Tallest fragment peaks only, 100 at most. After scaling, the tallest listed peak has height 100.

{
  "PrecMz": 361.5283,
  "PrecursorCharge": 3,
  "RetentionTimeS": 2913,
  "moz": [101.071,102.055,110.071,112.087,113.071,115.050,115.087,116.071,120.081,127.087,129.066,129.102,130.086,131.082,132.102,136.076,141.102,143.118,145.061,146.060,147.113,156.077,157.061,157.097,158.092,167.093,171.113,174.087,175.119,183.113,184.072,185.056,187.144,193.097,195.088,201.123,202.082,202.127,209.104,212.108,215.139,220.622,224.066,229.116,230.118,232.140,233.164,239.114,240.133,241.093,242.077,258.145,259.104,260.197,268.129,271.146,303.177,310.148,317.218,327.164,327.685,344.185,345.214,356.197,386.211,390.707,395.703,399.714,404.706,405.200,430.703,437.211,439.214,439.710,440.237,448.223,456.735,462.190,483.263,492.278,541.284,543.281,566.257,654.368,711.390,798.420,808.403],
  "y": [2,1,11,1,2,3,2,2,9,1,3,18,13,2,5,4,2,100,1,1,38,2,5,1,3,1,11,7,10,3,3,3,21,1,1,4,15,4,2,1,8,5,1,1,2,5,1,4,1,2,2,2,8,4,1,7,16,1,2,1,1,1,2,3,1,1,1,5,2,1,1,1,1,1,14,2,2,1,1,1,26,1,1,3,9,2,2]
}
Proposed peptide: GINSGITHAGR
How sure: almost certain, 99%
Modified residues: none; Elemental formula: C44H75N17O15; Calculated mass: 1081.5629 Da; Precursor error: +0.2 ppm; Cleavages seen: 9 of 10; Organism: Homo sapiens; Precursor neutral mass: 1081.563 Da; Peptide ends: one end was not made by the enzyme
Annotated peaks: 143.118 a2; 541.284 y5; 187.144 internal IT-CO; 303.177 y3; 202.082 internal NS; 440.237 y4; 110.071 imm. H; 171.113 b2; 175.119 y1; 711.390 y7; 215.139 internal IT; 259.104 internal NSG; 174.087 internal NS-CO; 271.146 y5 2+; 232.140 y2; 220.622 y4 2+; 399.714 y8 2+; 239.114 internal TH; 158.092 y1-NH3; 184.072 internal NS-H2O; 129.066 internal AG; 654.368 y6; 356.197 y7 2+; 448.223 y9-NH3 2+; 798.420 y8; 241.093 internal NSG-H2O; 209.104 internal HA; 101.071 internal AG-CO; 258.145 internal SGI; 456.735 y9 2+; 390.707 b8 2+; 310.148 internal THA; 112.087 imm. R-NH3; 327.685 y6 2+; 212.108 y4-NH3 2+; 268.129 b3-NH3; 240.133 internal SGI-H2O; 145.061 internal SG

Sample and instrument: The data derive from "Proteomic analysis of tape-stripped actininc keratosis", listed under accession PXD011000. In terms of species, the sample is from Homo sapiens. Experimental condition: material: skin stratum corneum (tape strip); clinical group: actinic keratosis lesion. Peptides were produced with trypsin as the protease. Setup: Q Exactive, HCD.